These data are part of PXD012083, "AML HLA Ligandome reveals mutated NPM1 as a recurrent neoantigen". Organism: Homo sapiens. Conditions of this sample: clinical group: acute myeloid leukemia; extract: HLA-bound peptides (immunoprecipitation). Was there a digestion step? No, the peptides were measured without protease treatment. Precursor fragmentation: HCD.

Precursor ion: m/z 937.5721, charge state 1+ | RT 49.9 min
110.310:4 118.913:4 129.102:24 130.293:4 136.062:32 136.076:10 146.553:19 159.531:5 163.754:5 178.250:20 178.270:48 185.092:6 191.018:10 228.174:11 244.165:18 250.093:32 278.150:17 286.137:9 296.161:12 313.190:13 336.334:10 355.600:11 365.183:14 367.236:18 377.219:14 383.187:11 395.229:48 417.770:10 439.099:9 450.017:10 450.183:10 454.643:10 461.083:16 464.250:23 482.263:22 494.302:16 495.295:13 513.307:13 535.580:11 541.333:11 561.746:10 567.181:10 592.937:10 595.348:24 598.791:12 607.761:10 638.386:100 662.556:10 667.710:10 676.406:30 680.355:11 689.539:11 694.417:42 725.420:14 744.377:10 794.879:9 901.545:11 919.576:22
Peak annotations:
y2 +PK: 244.165
y5 +PTV: 541.333
y6 +P: 638.386
y7 +S: 725.420
b5: 494.302
b6 +T: 595.348
b7 +V: 694.417
y1-18: 129.102
b7-18: 676.406
precursor-18: 919.576
internal-PPT-18: 278.150
internal-PPT: 296.161
internal-ISPP: 395.229
Best candidate: VISPPTVPK, probability 0.99
Modifications: none | Precursor mass error: +0.4 ppm | Cleavages seen: 6 of 8 | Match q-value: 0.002 | Protein match: DNA-directed RNA polymerase I subunit RPA2 (POLR1B, Q9H9Y6) | Protein positions: 81-89 | Neutral mass: 936.565 Da | Order not fixed by the main ion series: V1-I2, P8-K9